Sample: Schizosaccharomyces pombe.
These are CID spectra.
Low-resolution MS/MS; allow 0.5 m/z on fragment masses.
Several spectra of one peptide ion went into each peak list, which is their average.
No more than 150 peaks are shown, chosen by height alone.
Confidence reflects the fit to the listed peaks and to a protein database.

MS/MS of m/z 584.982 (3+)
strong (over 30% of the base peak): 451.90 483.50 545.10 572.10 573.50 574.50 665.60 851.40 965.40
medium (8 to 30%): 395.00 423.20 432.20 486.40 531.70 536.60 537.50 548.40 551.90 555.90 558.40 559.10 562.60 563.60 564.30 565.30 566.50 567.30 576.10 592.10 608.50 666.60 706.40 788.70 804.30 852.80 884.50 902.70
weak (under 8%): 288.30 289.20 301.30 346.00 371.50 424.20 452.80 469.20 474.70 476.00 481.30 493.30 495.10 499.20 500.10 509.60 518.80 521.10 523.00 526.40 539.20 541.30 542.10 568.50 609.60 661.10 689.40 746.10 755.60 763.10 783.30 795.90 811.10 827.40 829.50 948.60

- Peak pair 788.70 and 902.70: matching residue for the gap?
  The separation is 114.00, consistent with asparagine (N) at residue mass 114.04.

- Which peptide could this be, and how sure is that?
  ELHIVPVNWEIFEK (near certain, 99%)

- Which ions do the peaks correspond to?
  423.20 y3, 665.60 y5, 851.40 y6, 965.40 y7, 483.50 y7^2+, 493.30 b4, 788.70 b7, 395.00 b7^2+, 902.70 b8, 451.90 b8^2+, 545.10 b9^2+, 804.30 b13^2+, 666.60 y5 isotope

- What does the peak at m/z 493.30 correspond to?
  You are looking at b4 at m/z 493.30, which corresponds to the first 4 residues (ELHI), charge 1+.

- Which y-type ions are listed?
  y3, y5, y6 and y7.